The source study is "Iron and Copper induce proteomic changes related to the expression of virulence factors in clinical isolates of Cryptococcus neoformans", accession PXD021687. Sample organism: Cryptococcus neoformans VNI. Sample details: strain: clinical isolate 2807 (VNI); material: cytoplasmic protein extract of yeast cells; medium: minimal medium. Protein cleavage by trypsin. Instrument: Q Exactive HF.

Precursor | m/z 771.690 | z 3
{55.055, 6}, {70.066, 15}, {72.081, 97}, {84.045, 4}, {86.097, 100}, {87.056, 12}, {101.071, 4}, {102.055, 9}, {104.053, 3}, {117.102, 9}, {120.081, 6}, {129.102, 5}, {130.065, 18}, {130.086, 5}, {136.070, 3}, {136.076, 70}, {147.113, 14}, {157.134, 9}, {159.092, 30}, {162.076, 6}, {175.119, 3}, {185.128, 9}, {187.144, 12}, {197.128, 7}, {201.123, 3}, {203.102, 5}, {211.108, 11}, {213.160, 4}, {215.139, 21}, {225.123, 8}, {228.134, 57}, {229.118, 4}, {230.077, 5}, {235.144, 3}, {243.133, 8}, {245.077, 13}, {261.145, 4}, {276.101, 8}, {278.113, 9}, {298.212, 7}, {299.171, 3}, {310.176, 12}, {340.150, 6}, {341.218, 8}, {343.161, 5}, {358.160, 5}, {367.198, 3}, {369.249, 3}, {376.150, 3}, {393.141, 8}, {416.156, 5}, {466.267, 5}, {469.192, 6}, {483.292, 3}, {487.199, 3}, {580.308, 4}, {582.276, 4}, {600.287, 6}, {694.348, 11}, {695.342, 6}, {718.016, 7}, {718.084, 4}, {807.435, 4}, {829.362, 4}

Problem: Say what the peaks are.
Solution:
m/z 147.113: y1 +K
m/z 310.176: y2 +Y
m/z 466.267: y4 +GV
m/z 580.308: y5 +N
m/z 694.348: y6 +N
m/z 807.435: y7 +I
m/z 243.133: b2 +EI
m/z 358.160: b3 +D
m/z 487.199: b4 +E
m/z 600.287: b5 +L
m/z 829.362: b7 +ND
m/z 129.102: y1-H2O
m/z 130.086: y1-NH3
m/z 225.123: b2-H2O
m/z 340.150: b3-H2O
m/z 469.192: b4-H2O
m/z 582.276: b5-H2O
m/z 102.055: a1
m/z 215.139: a2
m/z 201.123: internal-ID-CO
m/z 228.134: internal-LN
m/z 229.118: internal-ID
m/z 230.077: internal-ND
m/z 245.077: internal-DE
m/z 278.113: internal-YN
m/z 343.161: internal-LND
m/z 393.141: internal-YND
m/z 416.156: internal-NDW
m/z 72.081: immonium V
m/z 84.045: immonium E-H2O
m/z 86.097: immonium L/I
m/z 87.056: immonium N
m/z 136.076: immonium Y
m/z 159.092: immonium W

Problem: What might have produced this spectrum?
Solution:
#1 EIDELNDWVYNDINNGVYK (very likely, 90%)

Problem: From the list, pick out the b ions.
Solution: b2, b3, b4, b5 and b7.

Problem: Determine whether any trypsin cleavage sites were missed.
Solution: No missed cleavages.

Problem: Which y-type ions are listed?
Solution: y1, y2, y4, y5, y6 and y7.

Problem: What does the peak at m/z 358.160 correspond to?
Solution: The peak at m/z 358.160 is the ion b3, which here means the first 3 residues (EID), charge 1+.